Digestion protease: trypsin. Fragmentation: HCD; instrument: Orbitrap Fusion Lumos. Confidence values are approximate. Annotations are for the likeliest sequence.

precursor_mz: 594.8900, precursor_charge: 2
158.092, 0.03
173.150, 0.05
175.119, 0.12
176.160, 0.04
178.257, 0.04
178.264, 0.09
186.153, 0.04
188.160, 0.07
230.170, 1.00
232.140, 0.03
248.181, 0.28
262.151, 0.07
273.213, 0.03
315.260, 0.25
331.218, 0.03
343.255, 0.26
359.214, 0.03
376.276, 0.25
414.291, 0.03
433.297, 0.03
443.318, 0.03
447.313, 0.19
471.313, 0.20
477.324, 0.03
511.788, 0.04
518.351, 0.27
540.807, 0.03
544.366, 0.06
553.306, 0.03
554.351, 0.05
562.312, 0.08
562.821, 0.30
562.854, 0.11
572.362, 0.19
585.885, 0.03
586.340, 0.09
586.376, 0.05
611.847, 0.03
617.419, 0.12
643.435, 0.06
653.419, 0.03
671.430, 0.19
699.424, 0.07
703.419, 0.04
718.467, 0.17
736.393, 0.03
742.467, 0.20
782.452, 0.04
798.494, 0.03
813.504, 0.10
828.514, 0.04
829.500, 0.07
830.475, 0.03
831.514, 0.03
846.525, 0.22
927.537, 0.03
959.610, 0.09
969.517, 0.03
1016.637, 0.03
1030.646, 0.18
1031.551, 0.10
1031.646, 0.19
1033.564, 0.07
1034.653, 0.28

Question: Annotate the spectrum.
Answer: 376.28: y1, 447.31: y2, 518.35: y3, 617.42: y4, 718.47: y5, 846.53: y6, 343.26: b1, 471.31: b2, 572.36: b3, 671.43: b4, 742.47: b5, 813.50: b6, 828.51: y6-H2O, 829.50: y6-NH3, 554.35: b3-H2O, 653.42: b4-H2O, 315.26: a1, 443.32: a2, 544.37: a3, 643.44: a4, 585.89: prec-H2O 2+, 586.38: prec-NH3 2+, 230.17: cleaved tag

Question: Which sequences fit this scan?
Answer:
1) [TMT6plex]-IQTVAAK[TMT6plex]	very strong, 99%

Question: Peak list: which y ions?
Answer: y1, y2, y3, y4, y5 and y6.

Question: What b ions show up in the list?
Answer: b1, b2, b3, b4, b5 and b6.

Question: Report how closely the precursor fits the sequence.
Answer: The calculated m/z comes out at 594.8895, for an error of +0.9 ppm.

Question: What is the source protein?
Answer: Cullin-3 (Cul3, A0A8C2MSD2), residues 674 to 680; the same sequence is also encoded elsewhere (other genes: 1).